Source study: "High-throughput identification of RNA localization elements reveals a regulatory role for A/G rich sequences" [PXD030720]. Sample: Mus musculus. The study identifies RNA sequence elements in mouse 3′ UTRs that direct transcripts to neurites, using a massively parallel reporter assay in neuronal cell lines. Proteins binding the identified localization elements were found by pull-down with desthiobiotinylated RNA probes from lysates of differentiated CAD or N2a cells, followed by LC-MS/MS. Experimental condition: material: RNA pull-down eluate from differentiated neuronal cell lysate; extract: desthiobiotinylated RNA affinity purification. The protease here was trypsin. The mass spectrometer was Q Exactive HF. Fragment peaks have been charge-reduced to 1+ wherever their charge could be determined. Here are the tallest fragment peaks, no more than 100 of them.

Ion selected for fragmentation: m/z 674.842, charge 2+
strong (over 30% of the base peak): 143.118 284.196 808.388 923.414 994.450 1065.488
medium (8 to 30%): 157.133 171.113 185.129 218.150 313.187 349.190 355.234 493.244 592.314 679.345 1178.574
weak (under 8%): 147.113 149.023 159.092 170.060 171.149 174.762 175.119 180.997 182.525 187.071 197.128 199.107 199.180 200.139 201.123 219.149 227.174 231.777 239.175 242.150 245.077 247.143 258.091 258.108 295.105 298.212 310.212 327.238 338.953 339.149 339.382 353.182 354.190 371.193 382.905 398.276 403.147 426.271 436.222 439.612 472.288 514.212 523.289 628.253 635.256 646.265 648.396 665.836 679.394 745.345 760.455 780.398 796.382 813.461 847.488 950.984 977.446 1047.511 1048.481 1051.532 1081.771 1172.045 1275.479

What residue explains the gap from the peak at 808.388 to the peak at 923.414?
A gap of 115.026 fits aspartate (D), residue mass 115.027.

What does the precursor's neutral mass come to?
The neutral mass is 1347.669 Da, from (m/z − 1.00728) × 2.

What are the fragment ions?
147.11 y1 +K; 218.15 y2 +A; 349.19 y3 +M; 436.22 y4 +S; 493.24 y5 +G; 592.31 y6 +V; 679.35 y7 +S; 808.39 y8 +E; 923.41 y9 +D; 994.45 y10 +A; 1065.49 y11 +A; 1178.57 y12 +L; 171.11 b2 +GI; 284.20 b3 +L; 355.23 b4 +A; 426.27 b5 +A; 200.14 y2-H2O; 201.12 y2-NH3; 523.29 b6-H2O; 143.12 a2; 327.24 a4; 398.28 a5; 665.84 precursor-H2O(2+); 157.13 int LA-CO; 185.13 int LA; 187.07 int AD; 199.18 int IL-CO; 227.17 int IL; 245.08 int DE; 258.11 int AAD; 298.21 int ILA; 371.19 int LAAD; 403.15 int ADES

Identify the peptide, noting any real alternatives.
GILAADESVGSMAK
Est. probability: 99%
Runners-up: -

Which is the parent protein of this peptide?
Fructose-bisphosphate aldolase C (Aldoc, P05063), residues 29 to 42.

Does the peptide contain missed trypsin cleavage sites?
Missed cleavages: none.